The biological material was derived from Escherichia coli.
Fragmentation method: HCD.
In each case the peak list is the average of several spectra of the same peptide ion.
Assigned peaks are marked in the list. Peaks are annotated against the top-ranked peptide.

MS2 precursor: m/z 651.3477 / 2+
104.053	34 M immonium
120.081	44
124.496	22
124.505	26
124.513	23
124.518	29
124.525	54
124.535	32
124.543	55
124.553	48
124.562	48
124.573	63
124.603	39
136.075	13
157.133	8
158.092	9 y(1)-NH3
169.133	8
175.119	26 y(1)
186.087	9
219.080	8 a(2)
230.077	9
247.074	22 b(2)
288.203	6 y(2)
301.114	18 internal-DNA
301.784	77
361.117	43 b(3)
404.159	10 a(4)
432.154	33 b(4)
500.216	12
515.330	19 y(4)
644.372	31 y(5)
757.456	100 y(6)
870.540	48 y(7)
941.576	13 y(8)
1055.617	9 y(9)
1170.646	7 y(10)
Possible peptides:
1. MDNAILENILR 0.99
Theoretical neutral mass: 1300.6809 Da
Share of listed intensity explained: 41%
Bonds covered: 9 of 10
Protein match: Glutaminase 2 (glsA2, P0A6W0)
Protein's organism: Escherichia coli
Order not fixed by the main ion series: N8-I9